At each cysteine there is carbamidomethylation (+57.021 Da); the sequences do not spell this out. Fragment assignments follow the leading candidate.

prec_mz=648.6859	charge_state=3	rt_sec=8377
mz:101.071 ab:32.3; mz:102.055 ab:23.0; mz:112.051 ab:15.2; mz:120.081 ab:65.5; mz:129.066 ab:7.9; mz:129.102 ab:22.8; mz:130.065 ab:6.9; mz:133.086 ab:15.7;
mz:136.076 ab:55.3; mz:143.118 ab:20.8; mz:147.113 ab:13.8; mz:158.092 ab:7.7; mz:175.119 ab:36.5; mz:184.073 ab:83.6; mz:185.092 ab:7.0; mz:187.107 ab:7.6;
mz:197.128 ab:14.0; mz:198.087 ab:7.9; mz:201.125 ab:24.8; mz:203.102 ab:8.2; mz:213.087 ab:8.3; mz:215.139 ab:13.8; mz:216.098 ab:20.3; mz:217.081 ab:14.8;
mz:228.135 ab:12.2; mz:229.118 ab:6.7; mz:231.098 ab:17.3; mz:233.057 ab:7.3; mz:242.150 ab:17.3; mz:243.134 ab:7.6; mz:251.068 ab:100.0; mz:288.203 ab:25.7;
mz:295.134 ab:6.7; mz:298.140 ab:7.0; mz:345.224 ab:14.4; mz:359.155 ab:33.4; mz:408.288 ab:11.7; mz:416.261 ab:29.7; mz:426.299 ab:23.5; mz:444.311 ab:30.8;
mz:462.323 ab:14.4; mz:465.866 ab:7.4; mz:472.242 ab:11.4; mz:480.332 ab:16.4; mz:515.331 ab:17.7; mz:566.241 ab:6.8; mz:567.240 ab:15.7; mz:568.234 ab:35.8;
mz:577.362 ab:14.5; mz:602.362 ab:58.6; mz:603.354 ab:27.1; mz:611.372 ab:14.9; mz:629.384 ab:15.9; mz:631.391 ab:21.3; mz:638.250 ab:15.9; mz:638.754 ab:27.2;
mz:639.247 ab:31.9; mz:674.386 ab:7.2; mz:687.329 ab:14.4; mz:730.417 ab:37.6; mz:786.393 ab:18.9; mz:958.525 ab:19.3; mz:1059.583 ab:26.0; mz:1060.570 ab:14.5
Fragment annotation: 175.12 (y1+ +R) | 288.20 (y2+ +L) | 345.22 (y3+ +G) | 416.26 (y4+ +A) | 515.33 (y5+ +V) | 602.36 (y6+ +S) | 730.42 (y7+ +Q) | 958.53 (y9+ +DL) | 1059.58 (y10+ +T) | 231.10 (b2+ +TE) | 359.16 (b3+ +Q) | 472.24 (b4+ +I) | 687.33 (b6+ +SQ) | 786.39 (b7+ +V) | 158.09 (y1-NH3+) | 213.09 (b2-H2O+) | 203.10 (a2+) | 228.14 (int VAG) | 242.15 (int AGL) | 101.07 (imm(Q)) | 102.06 (imm(E))
ID: TEQISQVVTDLQSVAGLR - confident, 99%
Modifications: none
Chemical formula: C82H142N24O30
Monoisotopic mass: 1943.0324 Da
Precursor mass error: +1.8 ppm
Bond coverage: 14 of 17
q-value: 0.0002
Source protein: DUF1421 domain-containing protein (D9Q98_000936, A0A9D4TZ79)
Position in protein: 95-112
Neutral mass: 1943.036 Da

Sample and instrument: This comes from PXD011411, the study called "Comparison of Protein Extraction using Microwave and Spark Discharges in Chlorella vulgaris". The analysed material came from Chlorella vulgaris. Recorded for this sample: material: whole cells; treatment: spark discharge; extract: pellet; time: directly processed. The protease here was trypsin. The measurements used Q Exactive as the mass spectrometer and HCD for fragmentation.